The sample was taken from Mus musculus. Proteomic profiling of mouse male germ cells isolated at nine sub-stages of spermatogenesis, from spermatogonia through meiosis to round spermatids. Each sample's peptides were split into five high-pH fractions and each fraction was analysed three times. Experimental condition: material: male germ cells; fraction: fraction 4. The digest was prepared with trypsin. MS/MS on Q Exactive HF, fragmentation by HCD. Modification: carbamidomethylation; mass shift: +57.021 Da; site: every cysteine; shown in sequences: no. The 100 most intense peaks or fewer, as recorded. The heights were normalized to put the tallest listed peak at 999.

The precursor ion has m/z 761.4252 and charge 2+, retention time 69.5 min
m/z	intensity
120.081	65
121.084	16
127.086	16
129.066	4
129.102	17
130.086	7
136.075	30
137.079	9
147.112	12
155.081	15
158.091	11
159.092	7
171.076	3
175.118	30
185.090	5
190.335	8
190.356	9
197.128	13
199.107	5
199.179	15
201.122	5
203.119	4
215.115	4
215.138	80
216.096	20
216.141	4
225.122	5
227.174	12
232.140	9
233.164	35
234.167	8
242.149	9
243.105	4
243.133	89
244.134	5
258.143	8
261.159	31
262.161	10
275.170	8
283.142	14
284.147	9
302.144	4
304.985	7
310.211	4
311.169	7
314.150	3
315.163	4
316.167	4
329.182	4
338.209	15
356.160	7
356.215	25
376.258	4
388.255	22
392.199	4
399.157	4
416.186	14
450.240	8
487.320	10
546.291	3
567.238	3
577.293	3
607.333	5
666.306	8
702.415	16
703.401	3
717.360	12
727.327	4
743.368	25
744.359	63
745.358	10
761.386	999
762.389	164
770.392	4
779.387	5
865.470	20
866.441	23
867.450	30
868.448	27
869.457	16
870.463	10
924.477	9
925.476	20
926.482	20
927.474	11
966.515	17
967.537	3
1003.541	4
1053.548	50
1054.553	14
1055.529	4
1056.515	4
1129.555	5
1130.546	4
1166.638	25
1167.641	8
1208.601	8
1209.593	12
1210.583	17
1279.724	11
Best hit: EIILSTYSQVLQK, probability 99%
Modified residues: none
Bond coverage: 10 of 12
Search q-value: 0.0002
Taxon: Mus musculus
Precursor neutral mass: 1520.836 Da
Fragment annotation: 243.133: b2 | 215.138: a2 | 1053.548: y9 | 136.075: immonium Y | 1166.638: y10 | 356.215: b3 | 388.255: y3 | 865.470: y7 | 129.102: y1-H2O | 966.515: y8 | 702.415: y6 | 338.209: b3-H2O | 1054.553: y9 isotope | 147.112: y1 | 1279.724: y11 | 487.320: y4 | 137.079: immonium Y isotope | 258.143: y2-NH3 | 275.170: y2 | 1167.641: y10 isotope | 130.086: y1-NH3 | 244.134: b2 isotope | 225.122: b2-H2O | 315.163: int SQV | 216.141: a2 isotope